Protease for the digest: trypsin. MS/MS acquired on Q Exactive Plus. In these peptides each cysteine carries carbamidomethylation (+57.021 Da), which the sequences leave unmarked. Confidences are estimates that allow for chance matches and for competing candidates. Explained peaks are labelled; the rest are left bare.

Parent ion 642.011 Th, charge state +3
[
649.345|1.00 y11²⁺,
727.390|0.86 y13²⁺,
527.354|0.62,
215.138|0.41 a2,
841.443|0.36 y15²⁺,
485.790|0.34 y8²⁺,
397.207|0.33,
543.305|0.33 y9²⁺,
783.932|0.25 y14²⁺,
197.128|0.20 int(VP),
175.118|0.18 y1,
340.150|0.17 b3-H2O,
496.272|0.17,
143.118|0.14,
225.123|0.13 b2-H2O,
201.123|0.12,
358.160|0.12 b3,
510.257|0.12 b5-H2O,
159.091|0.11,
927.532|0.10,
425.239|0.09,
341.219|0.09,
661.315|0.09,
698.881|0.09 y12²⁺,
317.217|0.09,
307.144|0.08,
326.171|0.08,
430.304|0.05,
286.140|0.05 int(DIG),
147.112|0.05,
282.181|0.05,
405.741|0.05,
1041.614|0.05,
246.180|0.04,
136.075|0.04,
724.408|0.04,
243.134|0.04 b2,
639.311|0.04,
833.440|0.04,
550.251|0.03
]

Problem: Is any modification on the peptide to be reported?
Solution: None.

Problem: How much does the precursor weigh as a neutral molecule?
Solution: Taking the proton mass 1.00728 off the m/z and then multiplying by 3 gives 1923.011 Da.

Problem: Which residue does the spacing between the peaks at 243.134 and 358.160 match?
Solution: Peak-to-peak difference 115.026; matches aspartate (D), residue mass 115.027.

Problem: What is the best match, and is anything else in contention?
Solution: EIDIGVPDDNGRLEILR - 99%

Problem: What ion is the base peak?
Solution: m/z 649.345 is due to y11²⁺, that is, the last 11 residues (PDDNGRLEILR), charge 2+.

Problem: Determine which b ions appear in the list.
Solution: b2 and b3.

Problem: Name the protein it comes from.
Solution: Cell division protein CDC48CY (TGGT1_273090, A0A125YX44), residues 372 to 388.

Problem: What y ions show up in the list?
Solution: y1, y8, y9, y11, y12, y13, y14 and y15.